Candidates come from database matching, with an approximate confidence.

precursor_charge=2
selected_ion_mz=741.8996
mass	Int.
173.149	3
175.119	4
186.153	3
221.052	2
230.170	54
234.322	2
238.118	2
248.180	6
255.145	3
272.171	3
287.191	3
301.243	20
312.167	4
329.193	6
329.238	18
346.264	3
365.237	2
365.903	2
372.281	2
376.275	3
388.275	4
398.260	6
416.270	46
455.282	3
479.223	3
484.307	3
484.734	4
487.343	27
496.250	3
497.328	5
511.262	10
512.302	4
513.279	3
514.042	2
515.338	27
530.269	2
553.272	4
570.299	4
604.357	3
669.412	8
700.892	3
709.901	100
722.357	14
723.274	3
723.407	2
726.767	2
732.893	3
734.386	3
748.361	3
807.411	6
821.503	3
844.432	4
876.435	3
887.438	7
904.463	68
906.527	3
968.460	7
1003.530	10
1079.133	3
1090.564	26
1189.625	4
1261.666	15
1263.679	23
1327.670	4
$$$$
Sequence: [TMT6plex]-VSVPGPM[Oxidation]GPSGPR
Probability: 0.60
Next best: [TMT6plex]-VSVPGP[Oxidation]MGPSGPR [0.30]; [TMT6plex]-VSVP[Oxidation]GPMGPSGPR [0.10]
Neutral mass: 1481.785 Da
Labelled peaks for the leading candidate: 709.901 -> parent-CH4SO^2; 904.463 -> y10-CH4SO; 230.170 -> cleaved tag; 416.270 -> b2; 487.343 -> a3; 515.338 -> b3; 1090.564 -> y12-CH4SO; 301.243 -> a1; 329.238 -> b1; 1003.530 -> y11-CH4SO; 669.412 -> b5; 968.460 -> y10; 398.260 -> b2-H2O; 807.411 -> y9-CH4SO; 329.193 -> y3; 497.328 -> b3-H2O; 388.275 -> a2; 570.299 -> y6; 312.167 -> y3-NH3; 484.734 -> y10^2; 175.119 -> y1; 553.272 -> y6-NH3; 513.279 -> y5; 255.145 -> y2-NH3; 496.250 -> y5-NH3; 906.527 -> b8-CH4SO; 272.171 -> y2; 732.893 -> parent-H2O^2

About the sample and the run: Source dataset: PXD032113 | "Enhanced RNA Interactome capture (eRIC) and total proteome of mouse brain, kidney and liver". Species sampled: Mus musculus. Sample details: strain: C57BL/6J; genotype: wild type. The sample was digested using trypsin. Instrument | Orbitrap Fusion Lumos.